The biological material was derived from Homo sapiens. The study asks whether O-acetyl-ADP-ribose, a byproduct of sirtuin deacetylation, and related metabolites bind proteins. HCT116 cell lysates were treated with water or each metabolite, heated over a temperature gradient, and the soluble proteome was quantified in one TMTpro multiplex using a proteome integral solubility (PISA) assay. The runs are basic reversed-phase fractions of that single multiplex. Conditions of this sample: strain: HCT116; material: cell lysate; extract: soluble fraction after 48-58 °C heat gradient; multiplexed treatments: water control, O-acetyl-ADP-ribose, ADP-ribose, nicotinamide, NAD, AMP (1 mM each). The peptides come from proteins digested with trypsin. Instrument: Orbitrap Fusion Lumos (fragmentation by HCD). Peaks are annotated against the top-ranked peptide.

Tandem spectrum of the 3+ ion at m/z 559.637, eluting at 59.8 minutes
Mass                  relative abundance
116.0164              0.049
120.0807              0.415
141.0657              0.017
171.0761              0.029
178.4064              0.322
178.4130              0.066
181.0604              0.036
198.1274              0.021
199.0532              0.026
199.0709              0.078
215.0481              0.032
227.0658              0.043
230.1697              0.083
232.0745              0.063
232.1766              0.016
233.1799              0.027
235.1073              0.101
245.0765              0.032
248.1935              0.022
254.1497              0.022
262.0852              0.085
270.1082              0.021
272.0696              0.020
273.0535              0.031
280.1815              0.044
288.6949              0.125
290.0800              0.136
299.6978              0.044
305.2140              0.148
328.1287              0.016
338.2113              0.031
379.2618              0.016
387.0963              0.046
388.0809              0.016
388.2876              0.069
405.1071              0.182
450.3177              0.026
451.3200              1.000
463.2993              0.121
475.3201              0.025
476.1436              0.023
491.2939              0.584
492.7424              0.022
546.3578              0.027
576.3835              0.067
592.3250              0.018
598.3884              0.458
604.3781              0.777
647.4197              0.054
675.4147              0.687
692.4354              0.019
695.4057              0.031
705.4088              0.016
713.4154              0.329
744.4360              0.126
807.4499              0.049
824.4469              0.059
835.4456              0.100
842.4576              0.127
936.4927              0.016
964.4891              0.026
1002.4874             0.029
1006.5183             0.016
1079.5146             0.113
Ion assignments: 120.0807 -> imm F, 227.0658 -> internal ED-18, 232.0745 -> internal AC[Carbamidomethyl], 245.0765 -> internal ED, 262.0852 -> internal C[Carbamidomethyl]E-28, 272.0696 -> internal C[Carbamidomethyl]E-18, 290.0800 -> internal C[Carbamidomethyl]E, 299.6978 -> y2^2, 305.2140 -> cleaved tag, 387.0963 -> internal C[Carbamidomethyl]ED-18, 405.1071 -> internal C[Carbamidomethyl]ED, 451.3200 -> y1, 463.2993 -> a1, 476.1436 -> internal AC[Carbamidomethyl]ED, 491.2939 -> b1, 492.7424 -> y5-18^2, 576.3835 -> a2, 598.3884 -> y2, 604.3781 -> b2, 647.4197 -> a3, 675.4147 -> b3, 695.4057 -> y3-18, 713.4154 -> y3, 807.4499 -> a4, 824.4469 -> y4-18, 835.4456 -> b4, 842.4576 -> y4, 936.4927 -> a5, 964.4891 -> b5, 1002.4874 -> y5, 1079.5146 -> b6
Ranked matches:
* [TMTpro]-WLAC[Carbamidomethyl]EDFK[TMTpro] - low, 50%
* [TMTpro]-WIAC[Carbamidomethyl]EDFK[TMTpro] - low, 50%